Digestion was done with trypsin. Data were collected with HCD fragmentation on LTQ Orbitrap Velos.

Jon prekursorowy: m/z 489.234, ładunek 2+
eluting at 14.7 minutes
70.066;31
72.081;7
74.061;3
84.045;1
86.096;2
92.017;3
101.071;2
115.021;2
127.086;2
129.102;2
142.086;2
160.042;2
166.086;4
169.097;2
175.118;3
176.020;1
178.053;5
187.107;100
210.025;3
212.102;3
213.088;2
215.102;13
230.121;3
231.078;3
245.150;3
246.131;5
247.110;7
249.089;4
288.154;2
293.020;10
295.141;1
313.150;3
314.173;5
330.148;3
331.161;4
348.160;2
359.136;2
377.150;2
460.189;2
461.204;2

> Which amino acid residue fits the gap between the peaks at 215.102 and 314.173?
The two peaks differ by 99.071; this matches valine (V), residue mass 99.068.

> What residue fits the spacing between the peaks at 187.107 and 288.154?
For a gap of 101.047, the match is threonine (T), with residue mass 101.048.

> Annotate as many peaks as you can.
| m/z | ion |
|---|---|
| 187.107 | y2 |
| 288.154 | y3 |
| 215.102 | b2 |
| 314.173 | b3 |
| 461.204 | b4 |
| 169.097 | y2-H2O |
| 231.078 | int. M[Oxidation]T-H2O |
| 247.110 | int. VM[Oxidation] |
| 249.089 | int. M[Oxidation]T |
| 313.150 | int. TQT-H2O |
| 330.148 | int. VM[Oxidation]T-H2O |
| 331.161 | int. TQT |
| 348.160 | int. VM[Oxidation]T |
| 359.136 | int. M[Oxidation]TQ-H2O |
| 377.150 | int. M[Oxidation]TQ |
| 70.066 | P immonium |
| 72.081 | V immonium |
| 74.061 | T immonium |
| 84.045 | Q-NH3 immonium |
| 101.071 | Q immonium |

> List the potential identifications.
DVVM[Oxidation]TQTPA
Probability: 0.98
Competing matches: nothing close